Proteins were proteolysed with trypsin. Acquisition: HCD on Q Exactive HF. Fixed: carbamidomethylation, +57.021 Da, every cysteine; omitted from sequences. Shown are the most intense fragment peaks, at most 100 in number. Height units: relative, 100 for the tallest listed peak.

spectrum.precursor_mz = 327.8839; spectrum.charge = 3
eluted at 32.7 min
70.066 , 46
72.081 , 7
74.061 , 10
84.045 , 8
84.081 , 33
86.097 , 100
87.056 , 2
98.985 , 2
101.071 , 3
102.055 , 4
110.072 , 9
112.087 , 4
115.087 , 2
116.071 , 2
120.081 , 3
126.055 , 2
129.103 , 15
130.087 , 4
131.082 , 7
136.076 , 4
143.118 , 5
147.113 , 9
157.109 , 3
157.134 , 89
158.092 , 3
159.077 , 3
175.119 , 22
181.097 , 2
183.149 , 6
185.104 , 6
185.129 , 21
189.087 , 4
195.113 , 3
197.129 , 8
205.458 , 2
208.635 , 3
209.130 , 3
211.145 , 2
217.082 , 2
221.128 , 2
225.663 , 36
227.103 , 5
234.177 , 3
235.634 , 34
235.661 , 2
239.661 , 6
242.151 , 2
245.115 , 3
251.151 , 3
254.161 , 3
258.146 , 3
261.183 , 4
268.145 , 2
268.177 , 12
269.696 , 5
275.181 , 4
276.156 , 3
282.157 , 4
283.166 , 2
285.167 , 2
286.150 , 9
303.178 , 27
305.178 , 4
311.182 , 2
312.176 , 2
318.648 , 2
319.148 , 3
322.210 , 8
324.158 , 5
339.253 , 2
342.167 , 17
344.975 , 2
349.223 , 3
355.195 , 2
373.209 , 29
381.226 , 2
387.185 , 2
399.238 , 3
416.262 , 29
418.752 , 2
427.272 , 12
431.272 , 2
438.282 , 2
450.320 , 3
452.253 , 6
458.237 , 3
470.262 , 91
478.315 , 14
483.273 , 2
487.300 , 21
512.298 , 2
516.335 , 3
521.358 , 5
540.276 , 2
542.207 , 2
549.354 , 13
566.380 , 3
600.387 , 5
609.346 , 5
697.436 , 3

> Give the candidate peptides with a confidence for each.
KRPLALQR
Conf.: 0.99
Also possible: -

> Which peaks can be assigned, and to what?
70.07: immonium P, 84.05: immonium Q-NH3, 84.08: immonium K-NH3, 86.10: immonium L/I, 101.07: immonium Q, 112.09: immonium R-NH3, 157.11: y1-H2O, 158.09: y1-NH3, 175.12: y1, 208.64: y3²⁺, 239.66: b4-NH3²⁺, 268.18: b2-NH3, 275.18: b5-NH3²⁺, 285.17: y2-H2O, 286.15: y2-NH3, 303.18: y2, 322.21: precursor-NH3³⁺, 349.22: y6²⁺, 399.24: y3-NH3, 416.26: y3, 427.27: y7²⁺, 438.28: int. RPLA, 478.32: b4-NH3, 487.30: y4, 549.35: b5-NH3, 566.38: b5, 600.39: y5, 697.44: y6